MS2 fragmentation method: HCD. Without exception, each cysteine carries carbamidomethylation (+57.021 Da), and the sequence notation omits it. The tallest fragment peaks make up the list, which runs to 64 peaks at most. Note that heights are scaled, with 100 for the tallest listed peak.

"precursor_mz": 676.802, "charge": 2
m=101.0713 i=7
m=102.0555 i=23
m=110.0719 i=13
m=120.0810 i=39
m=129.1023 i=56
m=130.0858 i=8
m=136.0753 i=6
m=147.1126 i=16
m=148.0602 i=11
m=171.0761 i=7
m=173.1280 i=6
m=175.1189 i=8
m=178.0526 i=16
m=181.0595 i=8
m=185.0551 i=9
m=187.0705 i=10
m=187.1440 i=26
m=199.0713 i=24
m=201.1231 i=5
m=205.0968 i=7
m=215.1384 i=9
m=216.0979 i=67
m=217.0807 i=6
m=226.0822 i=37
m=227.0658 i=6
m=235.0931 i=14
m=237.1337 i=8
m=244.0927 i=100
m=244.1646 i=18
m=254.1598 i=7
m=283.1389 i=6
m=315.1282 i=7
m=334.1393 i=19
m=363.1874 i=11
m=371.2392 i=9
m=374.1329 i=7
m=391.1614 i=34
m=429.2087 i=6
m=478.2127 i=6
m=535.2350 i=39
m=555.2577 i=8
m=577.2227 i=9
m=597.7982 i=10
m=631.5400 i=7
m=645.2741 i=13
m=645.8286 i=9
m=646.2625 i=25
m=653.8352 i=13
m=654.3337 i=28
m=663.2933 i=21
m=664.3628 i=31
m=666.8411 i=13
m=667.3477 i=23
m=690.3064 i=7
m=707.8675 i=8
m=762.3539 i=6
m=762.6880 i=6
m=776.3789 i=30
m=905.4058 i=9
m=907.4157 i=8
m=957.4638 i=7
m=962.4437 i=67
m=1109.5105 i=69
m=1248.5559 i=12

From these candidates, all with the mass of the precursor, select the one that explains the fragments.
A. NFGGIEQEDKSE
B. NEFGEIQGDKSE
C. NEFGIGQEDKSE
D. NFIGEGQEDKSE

Answer: B (NEFGEIQGDKSE).

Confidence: confident
Interpreted peaks: 148.0602 is y1+, 235.0931 is y2+, 363.1874 is y3+, 478.2127 is y4+, 535.2350 is y5+, 663.2933 is y6+, 776.3789 is y7+, 962.4437 is y9+, 1109.5105 is y10+, 555.2577 is y10++, 244.0927 is b2+, 391.1614 is b3+, 577.2227 is b5+, 690.3064 is b6+, 217.0807 is y2-H2O+, 645.2741 is y6-H2O+, 646.2625 is y6-NH3+, 226.0822 is b2-H2O+, 227.0658 is b2-NH3+, 374.1329 is b3-NH3+, 216.0979 is a2+, 187.0705 is internal GE, 205.0968 is internal FG, 334.1393 is internal EFG, 429.2087 is internal QGDK, 101.0713 is immonium Q, 102.0555 is immonium E, 120.0810 is immonium F